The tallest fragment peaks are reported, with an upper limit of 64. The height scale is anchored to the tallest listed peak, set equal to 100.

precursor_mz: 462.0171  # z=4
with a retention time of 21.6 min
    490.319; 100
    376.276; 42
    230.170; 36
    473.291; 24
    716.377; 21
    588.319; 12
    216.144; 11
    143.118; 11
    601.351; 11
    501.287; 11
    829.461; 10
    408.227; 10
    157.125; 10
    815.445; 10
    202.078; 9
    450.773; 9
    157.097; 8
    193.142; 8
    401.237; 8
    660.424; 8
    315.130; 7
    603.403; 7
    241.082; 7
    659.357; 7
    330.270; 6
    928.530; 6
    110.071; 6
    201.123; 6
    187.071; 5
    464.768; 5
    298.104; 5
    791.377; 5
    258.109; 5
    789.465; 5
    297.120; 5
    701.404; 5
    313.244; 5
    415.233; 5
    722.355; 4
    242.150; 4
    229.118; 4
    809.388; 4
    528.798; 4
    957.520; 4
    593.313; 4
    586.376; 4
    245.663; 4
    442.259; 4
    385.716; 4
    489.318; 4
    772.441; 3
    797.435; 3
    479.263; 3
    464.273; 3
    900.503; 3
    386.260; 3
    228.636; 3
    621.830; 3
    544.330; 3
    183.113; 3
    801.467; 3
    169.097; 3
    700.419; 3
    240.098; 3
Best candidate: VGADK(tmt)DLQEGINK(tmt), probability 0.99
Modifications: a TMT 6/10/11-plex tag on K5 and a TMT 6/10/11-plex tag on K13
Formula: C74[13C]8H139N19[15N]2O26
Error: -0.9 ppm
Backbone bonds with an ion: 9 of 12
Precursor neutral mass: 1844.039 Da
Residues the ladder does not order: V1-G2, A3-K5
Matched peaks: 157.097 (b2), 187.071 (int(AD)), 201.123 (int(DL-28)), 229.118 (int(DL)), 230.170 (tag ion), 240.098 (int(QE-18)), 242.150 (int(LQ)), 245.663 (y2^2), 258.109 (int(QE)), 297.120 (int(QEG-18)), 315.130 (int(QEG)), 376.276 (y1), 408.227 (b6^2), 464.768 (b7^2), 473.291 (y2-17), 490.319 (y2), 528.798 (b8^2), 544.330 (int(ADK(tmt))), 586.376 (y3-17), 588.319 (int(DK(tmt)D)), 593.313 (b9^2), 601.351 (int(GADK(tmt))), 603.403 (y3), 621.830 (b10^2), 659.357 (int(ADK(tmt)D)), 660.424 (y4), 700.419 (b5), 701.404 (int(DK(tmt)DL)), 772.441 (y5-17), 789.465 (y5), 797.435 (b6-18), 815.445 (b6), 900.503 (y6-17), 928.530 (b7)

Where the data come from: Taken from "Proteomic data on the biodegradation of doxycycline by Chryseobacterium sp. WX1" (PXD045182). The origin of the sample is Chryseobacterium sp. P567. Experimental condition: strain: WX1; material: cells; time: 24 h; medium: doxycycline degradation medium. Enzyme: trypsin. Recorded with HCD fragmentation (instrument: Orbitrap Exploris 480).